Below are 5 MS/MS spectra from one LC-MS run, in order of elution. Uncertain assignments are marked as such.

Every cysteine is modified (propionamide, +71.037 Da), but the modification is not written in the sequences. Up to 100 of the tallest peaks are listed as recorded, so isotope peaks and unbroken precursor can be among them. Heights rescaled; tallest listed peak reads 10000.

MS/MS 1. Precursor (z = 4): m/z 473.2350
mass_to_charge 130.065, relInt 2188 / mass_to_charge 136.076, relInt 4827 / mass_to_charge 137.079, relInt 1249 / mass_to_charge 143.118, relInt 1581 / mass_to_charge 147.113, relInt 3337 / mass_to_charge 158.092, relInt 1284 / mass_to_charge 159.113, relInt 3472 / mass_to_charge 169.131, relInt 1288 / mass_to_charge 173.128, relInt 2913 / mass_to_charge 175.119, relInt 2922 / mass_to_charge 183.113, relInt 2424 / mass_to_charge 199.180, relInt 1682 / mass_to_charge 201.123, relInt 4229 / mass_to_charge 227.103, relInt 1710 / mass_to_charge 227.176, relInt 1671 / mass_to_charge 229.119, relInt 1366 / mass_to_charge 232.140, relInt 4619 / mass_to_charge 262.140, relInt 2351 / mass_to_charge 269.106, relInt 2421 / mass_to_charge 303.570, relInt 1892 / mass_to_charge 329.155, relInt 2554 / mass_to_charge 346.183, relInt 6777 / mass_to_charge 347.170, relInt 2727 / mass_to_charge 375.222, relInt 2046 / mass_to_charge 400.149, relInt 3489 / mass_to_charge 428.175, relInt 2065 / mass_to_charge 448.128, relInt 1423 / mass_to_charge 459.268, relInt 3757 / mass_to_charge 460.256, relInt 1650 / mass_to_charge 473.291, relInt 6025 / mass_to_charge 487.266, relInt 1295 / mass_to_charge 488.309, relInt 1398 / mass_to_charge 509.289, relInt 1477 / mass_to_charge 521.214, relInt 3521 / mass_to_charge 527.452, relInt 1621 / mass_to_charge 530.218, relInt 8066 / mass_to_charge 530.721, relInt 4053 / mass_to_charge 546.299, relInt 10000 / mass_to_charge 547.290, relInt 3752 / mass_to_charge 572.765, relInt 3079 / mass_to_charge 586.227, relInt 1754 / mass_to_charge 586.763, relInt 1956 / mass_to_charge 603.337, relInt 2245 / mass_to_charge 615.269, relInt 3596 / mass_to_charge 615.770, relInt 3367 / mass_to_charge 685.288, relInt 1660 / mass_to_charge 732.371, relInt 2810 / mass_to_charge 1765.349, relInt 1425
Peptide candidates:
1. M(+15.99)TGHTHSSFGLGLSINGR picked at isotope +2 - favoured, 80%
2. MTGH(+15.99)THSSFGLGLSINGR picked at isotope +2 - outside chance, 10%
3. MTGHTH(+15.99)SSFGLGLSINGR picked at isotope +2 - outside chance, 10%
Positional isomers that this scan does not fully resolve.
Annotation for the leading candidate:
y1	175.12
y2	232.14
y3	346.18
y4	459.27
y5	546.30
b8^2+	428.18
b10^2+	530.22
b11^2+	586.76
b12^2+	615.27
y1-NH3	158.09
y3-NH3	329.16
b10-H2O^2+	521.21
internal-LS-CO	173.13
internal-LS-H2O	183.11
internal-LS	201.12
b10^2+ iso1	530.72
b12^2+ iso1	615.77

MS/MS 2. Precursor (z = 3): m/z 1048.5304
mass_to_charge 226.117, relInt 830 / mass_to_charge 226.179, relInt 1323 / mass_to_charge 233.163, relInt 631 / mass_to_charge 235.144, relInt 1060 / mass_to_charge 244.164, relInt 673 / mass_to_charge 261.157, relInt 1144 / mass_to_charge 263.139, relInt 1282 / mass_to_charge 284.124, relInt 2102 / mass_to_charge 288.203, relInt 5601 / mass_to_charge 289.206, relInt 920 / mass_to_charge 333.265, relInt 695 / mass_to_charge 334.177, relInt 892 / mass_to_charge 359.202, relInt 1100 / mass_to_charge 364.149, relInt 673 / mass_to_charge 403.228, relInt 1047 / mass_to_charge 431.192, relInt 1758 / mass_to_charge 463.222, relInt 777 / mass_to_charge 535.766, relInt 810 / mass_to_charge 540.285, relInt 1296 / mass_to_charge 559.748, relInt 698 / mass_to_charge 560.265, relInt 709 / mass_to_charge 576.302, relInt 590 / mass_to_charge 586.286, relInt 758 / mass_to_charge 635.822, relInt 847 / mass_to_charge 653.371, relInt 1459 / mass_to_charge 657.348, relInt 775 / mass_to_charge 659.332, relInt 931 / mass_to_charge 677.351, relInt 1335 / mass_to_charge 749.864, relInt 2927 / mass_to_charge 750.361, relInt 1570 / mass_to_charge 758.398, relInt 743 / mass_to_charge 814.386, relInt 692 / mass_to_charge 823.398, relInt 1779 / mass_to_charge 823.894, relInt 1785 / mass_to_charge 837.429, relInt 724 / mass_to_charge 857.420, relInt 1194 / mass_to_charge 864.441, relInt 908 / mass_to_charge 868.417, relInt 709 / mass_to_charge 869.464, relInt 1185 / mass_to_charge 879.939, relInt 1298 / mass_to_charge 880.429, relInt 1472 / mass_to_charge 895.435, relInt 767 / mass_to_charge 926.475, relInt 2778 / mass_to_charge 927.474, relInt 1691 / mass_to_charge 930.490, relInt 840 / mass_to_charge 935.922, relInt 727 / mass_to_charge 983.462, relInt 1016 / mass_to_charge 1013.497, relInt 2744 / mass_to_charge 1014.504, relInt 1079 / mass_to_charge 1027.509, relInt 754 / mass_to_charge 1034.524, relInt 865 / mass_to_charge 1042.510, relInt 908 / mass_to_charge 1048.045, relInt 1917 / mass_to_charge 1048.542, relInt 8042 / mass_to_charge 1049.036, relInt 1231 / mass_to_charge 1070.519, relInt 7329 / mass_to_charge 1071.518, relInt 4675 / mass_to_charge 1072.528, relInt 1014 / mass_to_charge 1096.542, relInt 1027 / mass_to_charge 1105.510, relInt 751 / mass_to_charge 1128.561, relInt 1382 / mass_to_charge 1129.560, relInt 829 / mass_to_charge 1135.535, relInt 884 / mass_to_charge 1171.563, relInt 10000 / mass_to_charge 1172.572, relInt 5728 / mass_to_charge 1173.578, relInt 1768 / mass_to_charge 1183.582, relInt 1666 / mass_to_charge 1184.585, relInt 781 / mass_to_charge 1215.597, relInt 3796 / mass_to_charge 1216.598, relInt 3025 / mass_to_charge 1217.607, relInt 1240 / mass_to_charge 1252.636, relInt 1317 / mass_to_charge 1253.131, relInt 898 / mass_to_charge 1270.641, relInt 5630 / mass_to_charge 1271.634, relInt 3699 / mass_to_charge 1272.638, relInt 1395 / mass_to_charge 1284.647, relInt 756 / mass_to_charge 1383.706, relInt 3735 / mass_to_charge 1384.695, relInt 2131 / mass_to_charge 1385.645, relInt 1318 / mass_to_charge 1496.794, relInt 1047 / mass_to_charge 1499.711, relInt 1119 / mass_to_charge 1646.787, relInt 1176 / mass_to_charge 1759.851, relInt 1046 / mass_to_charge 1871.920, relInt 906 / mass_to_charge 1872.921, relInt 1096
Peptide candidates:
1. VYAELTVSHQSPGEFLLVTGSGSELHDLR picked at isotope +2 - secure, 99%
Bond coverage: 21 of 28
Annotation:
y2	288.20
y3	403.23
y4	540.29
y5	653.37
y7	869.46
y8	926.48
y9	1013.50
y10	1070.52
y10^2+	535.77
y11	1171.56
y11^2+	586.29
y12	1270.64
y12^2+	635.82
y13	1383.71
y14	1496.79
y22^2+	1183.58
b2	263.14
b3	334.18
b4	463.22
b5	576.30
b6	677.35
b10	1128.56
b11	1215.60
b14^2+	749.86
b15^2+	823.40
b16^2+	879.94
b17	1871.92
y12-H2O	1252.64
b6-H2O	659.33
b7-H2O	758.40
b15-H2O^2+	814.39
a2	235.14
internal-FL-CO	233.16
internal-FL	261.16
internal-PGE	284.12
internal-YAE	364.15
internal-PGEF	431.19
y2 iso1	289.21
b14^2+ iso1	750.36
b15^2+ iso1	823.89
y8 iso1	927.47
y9 iso1	1014.50
y10 iso1	1071.52
y10 iso2	1072.53
b10 iso1	1129.56
y11 iso1	1172.57
y11 iso2	1173.58
b11 iso1	1216.60
b11 iso2	1217.61
y12 iso1	1271.63
y12 iso2	1272.64
b17 iso1	1872.92

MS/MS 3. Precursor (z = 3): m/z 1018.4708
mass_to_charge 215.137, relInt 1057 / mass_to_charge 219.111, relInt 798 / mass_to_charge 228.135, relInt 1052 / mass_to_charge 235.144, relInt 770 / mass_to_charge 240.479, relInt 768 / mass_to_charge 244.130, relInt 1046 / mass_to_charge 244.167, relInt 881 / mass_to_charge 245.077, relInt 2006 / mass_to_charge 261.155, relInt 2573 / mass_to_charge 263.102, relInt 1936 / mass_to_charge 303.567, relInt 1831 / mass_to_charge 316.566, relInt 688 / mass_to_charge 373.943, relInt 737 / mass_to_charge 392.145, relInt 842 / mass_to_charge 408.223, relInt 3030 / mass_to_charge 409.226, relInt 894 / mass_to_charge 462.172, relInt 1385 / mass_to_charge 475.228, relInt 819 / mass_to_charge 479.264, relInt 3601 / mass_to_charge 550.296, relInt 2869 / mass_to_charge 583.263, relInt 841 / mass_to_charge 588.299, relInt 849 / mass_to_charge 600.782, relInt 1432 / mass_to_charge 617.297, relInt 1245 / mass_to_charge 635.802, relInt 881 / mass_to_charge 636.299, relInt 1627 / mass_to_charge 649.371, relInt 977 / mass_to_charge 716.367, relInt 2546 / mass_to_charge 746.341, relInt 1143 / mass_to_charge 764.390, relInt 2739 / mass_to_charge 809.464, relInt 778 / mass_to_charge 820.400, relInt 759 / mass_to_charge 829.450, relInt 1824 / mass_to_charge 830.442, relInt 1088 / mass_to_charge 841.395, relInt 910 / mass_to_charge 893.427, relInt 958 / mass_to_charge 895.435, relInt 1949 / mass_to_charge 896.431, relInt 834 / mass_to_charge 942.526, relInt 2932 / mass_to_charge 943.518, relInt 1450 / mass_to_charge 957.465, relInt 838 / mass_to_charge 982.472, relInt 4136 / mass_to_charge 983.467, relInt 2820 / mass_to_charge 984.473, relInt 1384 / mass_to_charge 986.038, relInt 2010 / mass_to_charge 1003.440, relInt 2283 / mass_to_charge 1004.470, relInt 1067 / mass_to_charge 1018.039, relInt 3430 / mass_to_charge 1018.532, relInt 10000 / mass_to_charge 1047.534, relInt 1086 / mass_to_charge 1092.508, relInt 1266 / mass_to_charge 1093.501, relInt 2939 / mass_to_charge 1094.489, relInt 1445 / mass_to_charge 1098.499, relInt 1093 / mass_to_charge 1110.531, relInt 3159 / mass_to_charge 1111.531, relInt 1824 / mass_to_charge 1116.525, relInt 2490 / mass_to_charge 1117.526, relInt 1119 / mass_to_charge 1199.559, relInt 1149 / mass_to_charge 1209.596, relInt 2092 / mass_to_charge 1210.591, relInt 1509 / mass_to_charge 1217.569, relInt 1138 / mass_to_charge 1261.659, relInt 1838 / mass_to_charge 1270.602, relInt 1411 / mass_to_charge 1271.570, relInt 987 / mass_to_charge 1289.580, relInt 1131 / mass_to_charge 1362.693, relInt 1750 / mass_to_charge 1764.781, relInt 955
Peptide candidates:
1. VGTDMLEEQITAFDEYVQSMDVAAFNK picked at isotope +2 - secure, 99%
Bond coverage: 15 of 26
Annotation:
y2	261.16
y3	408.22
y4	479.26
y5	550.30
y6	649.37
y7	764.39
y8	895.44
y9	982.47
y10	1110.53
y11	1209.60
b6	617.30
b7	746.34
b9	1003.44
b10	1116.53
b11	1217.57
y2-NH3	244.13
y10-H2O	1092.51
y10-NH3	1093.50
b10-H2O	1098.50
b11-H2O	1199.56
b12-H2O	1270.60
b12-NH3	1271.57
internal-IT	215.14
internal-AF	219.11
internal-VQ	228.14
internal-DE	245.08
internal-FD	263.10
internal-FDE	392.15
y3 iso1	409.23
y8 iso1	896.43
y9 iso1	983.47
y9 iso2	984.47
y10 iso1	1111.53
b10 iso1	1117.53
y11 iso1	1210.59

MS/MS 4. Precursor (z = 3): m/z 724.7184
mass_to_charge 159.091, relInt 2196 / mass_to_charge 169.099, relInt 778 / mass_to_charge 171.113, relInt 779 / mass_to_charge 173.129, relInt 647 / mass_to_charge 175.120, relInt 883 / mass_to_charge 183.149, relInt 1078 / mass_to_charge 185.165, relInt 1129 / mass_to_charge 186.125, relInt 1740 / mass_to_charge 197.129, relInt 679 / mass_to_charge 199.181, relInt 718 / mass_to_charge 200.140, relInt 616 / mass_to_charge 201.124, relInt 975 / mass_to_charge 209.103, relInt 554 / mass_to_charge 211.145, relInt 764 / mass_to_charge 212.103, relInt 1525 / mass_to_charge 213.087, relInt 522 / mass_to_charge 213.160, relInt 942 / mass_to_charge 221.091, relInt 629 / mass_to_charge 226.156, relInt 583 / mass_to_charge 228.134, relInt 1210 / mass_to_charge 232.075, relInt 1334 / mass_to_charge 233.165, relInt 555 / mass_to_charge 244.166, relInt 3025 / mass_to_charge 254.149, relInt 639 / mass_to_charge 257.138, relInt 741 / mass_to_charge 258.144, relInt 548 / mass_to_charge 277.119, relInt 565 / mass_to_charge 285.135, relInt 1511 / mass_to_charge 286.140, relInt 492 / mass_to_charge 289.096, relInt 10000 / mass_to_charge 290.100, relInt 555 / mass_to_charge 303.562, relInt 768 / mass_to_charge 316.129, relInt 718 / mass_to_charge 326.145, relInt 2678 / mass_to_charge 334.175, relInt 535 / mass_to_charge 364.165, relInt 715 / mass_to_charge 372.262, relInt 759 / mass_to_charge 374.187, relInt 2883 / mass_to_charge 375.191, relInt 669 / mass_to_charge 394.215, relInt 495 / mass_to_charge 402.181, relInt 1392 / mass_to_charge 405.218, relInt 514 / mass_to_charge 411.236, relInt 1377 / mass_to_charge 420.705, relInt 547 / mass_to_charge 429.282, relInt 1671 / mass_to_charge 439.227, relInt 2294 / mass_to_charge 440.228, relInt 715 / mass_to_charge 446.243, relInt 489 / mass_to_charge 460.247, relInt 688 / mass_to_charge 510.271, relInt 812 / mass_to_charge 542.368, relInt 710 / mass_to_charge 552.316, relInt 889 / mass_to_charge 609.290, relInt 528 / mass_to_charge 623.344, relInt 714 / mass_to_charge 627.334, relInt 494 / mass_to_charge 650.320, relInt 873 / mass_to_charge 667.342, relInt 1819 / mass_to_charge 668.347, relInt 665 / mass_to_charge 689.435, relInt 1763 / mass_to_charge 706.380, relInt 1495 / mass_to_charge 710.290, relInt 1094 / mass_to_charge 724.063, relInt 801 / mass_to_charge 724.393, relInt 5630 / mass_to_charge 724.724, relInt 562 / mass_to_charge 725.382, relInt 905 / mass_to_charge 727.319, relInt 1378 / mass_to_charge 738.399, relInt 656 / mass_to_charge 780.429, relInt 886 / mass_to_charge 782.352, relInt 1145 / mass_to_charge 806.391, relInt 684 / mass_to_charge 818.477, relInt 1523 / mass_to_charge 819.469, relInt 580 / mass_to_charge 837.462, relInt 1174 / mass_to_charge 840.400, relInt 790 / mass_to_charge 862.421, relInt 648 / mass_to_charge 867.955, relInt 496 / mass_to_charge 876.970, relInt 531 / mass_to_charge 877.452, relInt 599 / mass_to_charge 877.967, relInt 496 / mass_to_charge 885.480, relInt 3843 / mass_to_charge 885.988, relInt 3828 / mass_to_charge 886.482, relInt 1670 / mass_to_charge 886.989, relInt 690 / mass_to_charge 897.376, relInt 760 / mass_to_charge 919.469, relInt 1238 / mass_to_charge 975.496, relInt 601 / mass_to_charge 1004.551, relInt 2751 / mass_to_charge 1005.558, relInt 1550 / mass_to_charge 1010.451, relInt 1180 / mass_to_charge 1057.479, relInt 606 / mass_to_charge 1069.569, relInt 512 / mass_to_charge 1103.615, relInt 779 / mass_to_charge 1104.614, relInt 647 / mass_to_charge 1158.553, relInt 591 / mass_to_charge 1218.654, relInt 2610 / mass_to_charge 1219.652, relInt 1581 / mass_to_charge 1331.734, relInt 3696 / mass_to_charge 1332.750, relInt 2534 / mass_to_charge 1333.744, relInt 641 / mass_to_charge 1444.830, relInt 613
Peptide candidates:
1. CGGLPNNILDVWEFLGKPK picked at isotope +1 - secure, 99%
Bond coverage: 14 of 18
Annotation:
y2	244.17
y3	372.26
y4	429.28
y5	542.37
y6	689.44
y7	818.48
y8	1004.55
y9	1103.62
y9^2+	552.32
y10	1218.65
y11	1331.73
y12	1444.83
y15^2+	885.48
b2	232.08
b3	289.10
b4	402.18
b7	727.32
b8	840.40
y2-H2O	226.16
y15-NH3^2+	876.97
b7-NH3	710.29
a4	374.19
internal-GL	171.11
internal-LP-CO	183.15
internal-GK	186.13
internal-NI-CO	200.14
internal-LP	211.15
internal-PN	212.10
internal-NI	228.13
internal-EF	277.12
internal-WE	316.13
internal-PNN	326.15
internal-LPNN	439.23
internal-PNNILD	667.34
imm(W)	159.09
b3 iso1	290.10
a4 iso1	375.19
internal-LPNN iso1	440.23
internal-PNNILD iso1	668.35
y15^2+ iso1	885.99
y15^2+ iso2	886.48
y15^2+ iso3	886.99
y8 iso1	1005.56
y9 iso1	1104.61
y10 iso1	1219.65

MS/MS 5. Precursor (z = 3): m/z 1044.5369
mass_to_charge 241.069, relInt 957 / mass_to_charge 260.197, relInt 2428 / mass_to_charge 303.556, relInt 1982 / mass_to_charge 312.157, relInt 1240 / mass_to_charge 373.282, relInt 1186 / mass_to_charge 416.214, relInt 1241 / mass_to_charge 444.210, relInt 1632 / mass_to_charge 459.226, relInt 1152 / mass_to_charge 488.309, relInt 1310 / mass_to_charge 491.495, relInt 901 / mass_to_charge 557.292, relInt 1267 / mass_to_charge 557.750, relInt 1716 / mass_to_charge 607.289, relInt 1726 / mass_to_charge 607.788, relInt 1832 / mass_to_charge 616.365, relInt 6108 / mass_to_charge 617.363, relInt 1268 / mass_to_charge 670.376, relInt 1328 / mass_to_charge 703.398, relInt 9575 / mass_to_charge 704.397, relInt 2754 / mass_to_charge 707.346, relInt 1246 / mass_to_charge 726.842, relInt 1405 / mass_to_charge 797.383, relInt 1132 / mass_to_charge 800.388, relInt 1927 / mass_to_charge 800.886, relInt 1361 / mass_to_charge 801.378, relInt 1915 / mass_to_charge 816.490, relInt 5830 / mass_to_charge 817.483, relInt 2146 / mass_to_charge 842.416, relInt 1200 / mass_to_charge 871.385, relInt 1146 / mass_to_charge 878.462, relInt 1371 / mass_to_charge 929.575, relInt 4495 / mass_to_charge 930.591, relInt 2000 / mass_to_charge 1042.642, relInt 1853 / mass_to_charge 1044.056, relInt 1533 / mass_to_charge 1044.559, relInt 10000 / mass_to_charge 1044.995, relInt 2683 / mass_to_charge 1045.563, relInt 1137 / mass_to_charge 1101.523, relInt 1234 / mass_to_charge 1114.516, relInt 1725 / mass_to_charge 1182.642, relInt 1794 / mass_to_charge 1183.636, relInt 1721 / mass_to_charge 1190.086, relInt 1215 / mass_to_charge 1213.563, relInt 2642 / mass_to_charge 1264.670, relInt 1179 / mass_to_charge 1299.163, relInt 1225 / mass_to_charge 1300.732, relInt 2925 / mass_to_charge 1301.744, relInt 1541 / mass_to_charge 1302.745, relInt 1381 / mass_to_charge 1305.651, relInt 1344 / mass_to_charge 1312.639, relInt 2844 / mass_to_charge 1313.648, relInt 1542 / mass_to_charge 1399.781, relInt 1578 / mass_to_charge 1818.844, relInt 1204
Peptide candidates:
1. FPEHTIM(+15.99)AGNVVTGEMVEELILSGADIIK picked at isotope +2 - probable, 95%
Bond coverage: 15 of 28
Annotation:
y2	260.20
y3	373.28
y4	488.31
y6	616.37
y7	703.40
y8	816.49
y9	929.58
y10	1042.64
y12	1300.73
y13	1399.78
b10	1114.52
b10^2+	557.75
b11	1213.56
b11^2+	607.29
b12	1312.64
b13^2+	707.35
b15^2+	800.39
b14-H2O^2+	726.84
b11^2+ iso1	607.79
y6 iso1	617.36
y7 iso1	704.40
b15^2+ iso1	800.89
y12 iso1	1301.74
y12 iso2	1302.75
b12 iso1	1313.65

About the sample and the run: The material is from Bos taurus. Digestion enzyme: trypsin. Acquisition instrument: Q Exactive HF.